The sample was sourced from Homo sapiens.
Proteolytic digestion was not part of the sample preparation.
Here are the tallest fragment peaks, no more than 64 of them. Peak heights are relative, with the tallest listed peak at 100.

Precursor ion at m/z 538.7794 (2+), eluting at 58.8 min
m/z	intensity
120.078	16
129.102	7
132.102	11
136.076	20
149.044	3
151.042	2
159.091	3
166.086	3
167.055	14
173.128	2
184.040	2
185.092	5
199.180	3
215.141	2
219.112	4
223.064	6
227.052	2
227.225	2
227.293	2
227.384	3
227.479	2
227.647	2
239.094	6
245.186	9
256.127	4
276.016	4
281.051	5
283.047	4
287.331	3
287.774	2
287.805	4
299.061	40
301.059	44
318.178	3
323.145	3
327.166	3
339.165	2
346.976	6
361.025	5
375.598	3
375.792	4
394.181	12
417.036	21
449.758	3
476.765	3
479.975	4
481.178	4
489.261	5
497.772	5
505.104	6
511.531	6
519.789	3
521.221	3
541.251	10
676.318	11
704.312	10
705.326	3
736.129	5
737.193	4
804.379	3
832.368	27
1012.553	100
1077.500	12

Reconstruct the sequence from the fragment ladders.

The uncharged mass of the precursor at m/z 538.7794 (2+) is 1075.544 Da.

b-ion series, N-terminus onward, starting at 1.007 (a proton):
b(n) 323.145: +322.138 = residues left unassigned
b(n) 394.181: +71.036 = A
b(n) 541.251: +147.070 = F
b(n) 704.312: +163.061 = Y
b(n) 832.368: +128.056 = Q
What remains between the final b ion and the whole peptide (MH+, less water)? 226.17 = possibly L/I + L/I

So far the sequence reads [322.138 Da]AFYQ[226.17 Da], with masses in place of the unread parts.

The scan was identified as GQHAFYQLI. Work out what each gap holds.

Gap 322.138 -> GQH (322.139)
Gap 226.17 -> LI (226.168)
The peptide's calculated mass is 1075.545 Da.

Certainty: 0.99
Fragment assignments: 832.368 b7, 136.076 Y immonium, 120.078 F immonium, 394.181 b4, 132.102 y1, 676.318 a6, 541.251 b5, 704.312 b6, 245.186 y2, 804.379 a7, 323.145 b3